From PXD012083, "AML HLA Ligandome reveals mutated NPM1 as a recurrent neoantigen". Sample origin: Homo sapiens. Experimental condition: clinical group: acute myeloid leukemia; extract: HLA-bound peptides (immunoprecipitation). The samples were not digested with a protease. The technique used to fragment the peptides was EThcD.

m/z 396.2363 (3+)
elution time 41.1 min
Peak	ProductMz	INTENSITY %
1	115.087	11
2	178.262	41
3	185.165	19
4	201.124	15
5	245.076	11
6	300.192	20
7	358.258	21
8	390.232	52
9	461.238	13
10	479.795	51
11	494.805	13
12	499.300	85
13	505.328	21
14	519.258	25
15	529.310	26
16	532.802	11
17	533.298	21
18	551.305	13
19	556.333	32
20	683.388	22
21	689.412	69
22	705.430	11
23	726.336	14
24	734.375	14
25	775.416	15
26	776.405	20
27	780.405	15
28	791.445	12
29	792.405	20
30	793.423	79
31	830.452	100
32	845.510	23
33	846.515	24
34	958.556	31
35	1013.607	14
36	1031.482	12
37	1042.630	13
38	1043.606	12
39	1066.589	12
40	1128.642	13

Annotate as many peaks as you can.
y6 (705.430), y8^2 +PR (479.795), z3 +KVK (358.258), z4 +F (505.328), z6 +SP (689.412), z7 +R (845.510), c4 (499.300), c6 +SP (683.388), c7 +F (830.452), c8 +K (958.556), c9^2 +V (529.310), z7+H (846.515), a2 (201.124), parent-H2O^3 (390.232)

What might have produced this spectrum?
* EVPRSPFKVK - 0.99

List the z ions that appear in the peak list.
z3, z4, z6 and z7.

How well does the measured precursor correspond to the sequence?
Calculated m/z 396.2363 implies an error of +0.1 ppm.

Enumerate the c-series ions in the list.
c4, c6, c7, c8 and c9.

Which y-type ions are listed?
y6 and y8.